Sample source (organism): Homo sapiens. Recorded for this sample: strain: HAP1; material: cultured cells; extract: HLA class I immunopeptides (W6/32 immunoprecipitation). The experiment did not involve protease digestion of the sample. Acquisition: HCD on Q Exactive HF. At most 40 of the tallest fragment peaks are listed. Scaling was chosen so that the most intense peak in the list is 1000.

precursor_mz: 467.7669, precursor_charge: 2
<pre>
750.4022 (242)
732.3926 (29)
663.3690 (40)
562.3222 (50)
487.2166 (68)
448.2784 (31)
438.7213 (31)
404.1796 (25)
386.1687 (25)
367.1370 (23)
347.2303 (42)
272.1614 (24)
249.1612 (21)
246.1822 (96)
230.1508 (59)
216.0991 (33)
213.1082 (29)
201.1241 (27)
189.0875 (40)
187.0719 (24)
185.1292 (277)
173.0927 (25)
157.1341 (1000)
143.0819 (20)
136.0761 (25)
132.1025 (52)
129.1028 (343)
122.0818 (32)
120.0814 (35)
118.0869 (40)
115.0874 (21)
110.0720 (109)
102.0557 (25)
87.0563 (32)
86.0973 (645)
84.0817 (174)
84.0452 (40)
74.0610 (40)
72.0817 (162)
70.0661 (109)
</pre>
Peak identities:
m/z 157.1341: a2
m/z 86.0973: immonium L/I
m/z 185.1292: b2
m/z 750.4022: y7
m/z 84.0817: immonium K-NH3
m/z 72.0817: immonium V
m/z 246.1822: y2
m/z 230.1508: internal TK
m/z 562.3222: y5
m/z 347.2303: y3
m/z 189.0875: internal ST
m/z 118.0869: y1
m/z 663.3690: y6
m/z 74.0610: immonium T
m/z 216.0991: internal TN
m/z 87.0563: immonium N
m/z 448.2784: y4
m/z 732.3926: y7-H2O
m/z 201.1241: internal LS
m/z 404.1796: internal STNT
m/z 272.1614: b3
Proposed sequence: ALSTNTTKV
Confidence in the match: 99%
Chemical formula: C39H71N11O15 | Monoisotopic mass: 933.5131 Da | Bonds covered: 7 of 8 | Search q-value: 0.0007 | From protein: Glucose-6-phosphate isomerase (GPI, P06744) | Residues: 245-253 | Neutral mass: 933.519 Da | Stretches of unproven order: A1-L2